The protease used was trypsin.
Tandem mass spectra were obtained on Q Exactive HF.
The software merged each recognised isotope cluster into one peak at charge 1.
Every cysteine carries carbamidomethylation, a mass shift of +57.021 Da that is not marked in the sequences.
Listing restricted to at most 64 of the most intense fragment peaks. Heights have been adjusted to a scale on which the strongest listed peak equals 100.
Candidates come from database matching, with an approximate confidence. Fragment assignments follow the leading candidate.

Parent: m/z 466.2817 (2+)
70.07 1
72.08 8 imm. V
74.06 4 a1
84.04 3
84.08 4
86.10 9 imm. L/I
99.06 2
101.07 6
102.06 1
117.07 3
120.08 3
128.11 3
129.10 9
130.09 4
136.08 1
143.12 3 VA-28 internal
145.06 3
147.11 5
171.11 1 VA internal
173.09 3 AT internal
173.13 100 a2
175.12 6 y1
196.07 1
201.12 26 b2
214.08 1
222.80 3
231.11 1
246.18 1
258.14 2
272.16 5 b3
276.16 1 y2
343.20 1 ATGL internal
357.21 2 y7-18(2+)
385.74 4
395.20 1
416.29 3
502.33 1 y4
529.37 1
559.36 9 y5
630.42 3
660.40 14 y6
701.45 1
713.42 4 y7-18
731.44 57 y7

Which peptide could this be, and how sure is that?
TVATGLITR
How sure: very high

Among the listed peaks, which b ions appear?
b2 and b3.

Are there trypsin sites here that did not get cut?
Zero.

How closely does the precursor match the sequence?
Taking 466.2822 as the calculated m/z, the error equals -1.1 ppm.